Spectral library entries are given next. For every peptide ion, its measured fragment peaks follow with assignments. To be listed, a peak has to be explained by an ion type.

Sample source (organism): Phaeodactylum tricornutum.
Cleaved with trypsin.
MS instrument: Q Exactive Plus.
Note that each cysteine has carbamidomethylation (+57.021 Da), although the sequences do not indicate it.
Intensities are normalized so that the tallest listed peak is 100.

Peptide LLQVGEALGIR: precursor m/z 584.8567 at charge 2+
84.045 [24] E-H2O immonium
86.097 [100] L/I immonium
101.071 [51] Q immonium
102.055 [6] E immonium
143.118 [5] internal LG-CO
158.092 [3] y(1)-NH3
159.076 [3] internal GE-CO
171.112 [2] internal LG
175.118 [19] y(1)
187.071 [10] internal GE
199.180 [52] a(2)
200.139 [17] internal QV-CO
214.154 [2] internal LQ-CO
227.175 [24] b(2)
228.134 [7] internal QV
242.149 [13] internal LQ
258.108 [8] internal GEA
328.198 [3] y(3)-NH3
341.218 [2] internal LQV
345.223 [14] y(3)
355.233 [22] b(3)
458.307 [9] y(4)
462.765 [30] y(9)-H2O 2+
529.345 [26] y(5)
658.386 [8] y(6)
715.407 [77] y(7)
814.475 [52] y(8)
924.527 [4] y(9)-H2O
925.509 [12] y(9)-NH3
942.534 [32] y(9)
Match confidence: very strong

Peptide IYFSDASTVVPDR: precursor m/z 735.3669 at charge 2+
120.081 [90] F immonium
136.075 [100] Y immonium
175.118 [47] y(1)
249.159 [42] a(2)
277.153 [25] b(2)
350.133 [13] internal FSD
387.197 [23] y(3)
486.267 [10] y(4)
686.379 [9] y(6)
773.412 [13] y(7)
844.449 [16] y(8)
959.479 [12] y(9)
1046.508 [18] y(10)
1193.574 [19] y(11)
Match confidence: very strong

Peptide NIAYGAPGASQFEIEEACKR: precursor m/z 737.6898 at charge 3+
155.081 [15] internal PG
169.097 [8] internal AP
175.118 [33] y(1)
200.138 [100] a(2)
207.111 [9] internal AY-CO
211.107 [7] b(2)-NH3
216.097 [8] internal SQ
221.091 [7] internal YG
226.117 [21] internal GAP
228.133 [59] b(2)
235.105 [10] internal AY
282.144 [7] b(3)-NH3
292.128 [26] internal AYG
299.169 [34] b(3)
313.152 [9] internal PGAS
441.207 [9] internal PGASQ
534.279 [11] y(4)
663.320 [13] y(5)
792.363 [22] y(6)
802.870 [10] y(14)-NH3 2+
811.383 [54] y(14) 2+
811.883 [85] y(14) 2+ M+1
905.446 [20] y(7)
1034.493 [17] y(8)
1181.556 [24] y(9)
1309.612 [9] y(10)
1396.639 [17] y(11)
1621.742 [15] y(14)
1622.760 [18] y(14) M+1
Match confidence: very strong